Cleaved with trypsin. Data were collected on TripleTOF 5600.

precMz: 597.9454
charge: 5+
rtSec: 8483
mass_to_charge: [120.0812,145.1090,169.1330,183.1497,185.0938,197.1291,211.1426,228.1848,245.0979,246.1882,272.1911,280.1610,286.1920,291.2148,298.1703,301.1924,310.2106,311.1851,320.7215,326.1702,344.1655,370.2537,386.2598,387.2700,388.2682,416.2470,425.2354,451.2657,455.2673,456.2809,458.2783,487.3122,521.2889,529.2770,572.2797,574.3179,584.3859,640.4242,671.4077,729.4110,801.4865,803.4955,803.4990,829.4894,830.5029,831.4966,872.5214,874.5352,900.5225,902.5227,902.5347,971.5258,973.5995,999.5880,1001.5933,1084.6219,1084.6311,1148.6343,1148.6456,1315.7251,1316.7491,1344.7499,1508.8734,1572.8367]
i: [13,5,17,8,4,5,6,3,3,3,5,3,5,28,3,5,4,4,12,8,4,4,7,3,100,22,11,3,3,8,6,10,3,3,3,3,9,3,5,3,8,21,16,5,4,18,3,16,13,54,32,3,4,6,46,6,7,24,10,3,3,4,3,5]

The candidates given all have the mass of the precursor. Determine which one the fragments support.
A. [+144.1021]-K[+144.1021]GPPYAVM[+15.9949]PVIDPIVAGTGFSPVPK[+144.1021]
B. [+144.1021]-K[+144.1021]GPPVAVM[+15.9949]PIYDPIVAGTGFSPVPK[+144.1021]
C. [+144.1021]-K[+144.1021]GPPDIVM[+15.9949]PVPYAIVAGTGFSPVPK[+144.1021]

Answer: A
The counts of b and y ions that match are 14 for A, 9 for B and 7 for C.

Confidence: high
Assignments: {"120.08": "imm. F", "145.11": "whole tag", "169.13": "int PV-CO", "183.15": "int PI-CO", "197.13": "int PV", "211.14": "int PI", "286.19": "b3(2+)", "291.21": "y1", "310.21": "int PVI", "326.17": "int IDP", "370.25": "y2-H2O", "388.27": "y2", "416.25": "b5(2+)", "425.24": "int PVID", "584.39": "y4", "671.41": "y5", "729.41": "b11(2+)", "803.50": "a5", "831.50": "b5", "874.54": "a6", "902.53": "b6", "973.60": "a7", "1001.59": "b7", "1084.62": "b19(2+)", "1084.63": "b8-CH4SO", "1148.63": "b8", "1316.75": "y12", "1344.75": "b10", "1572.84": "b12"}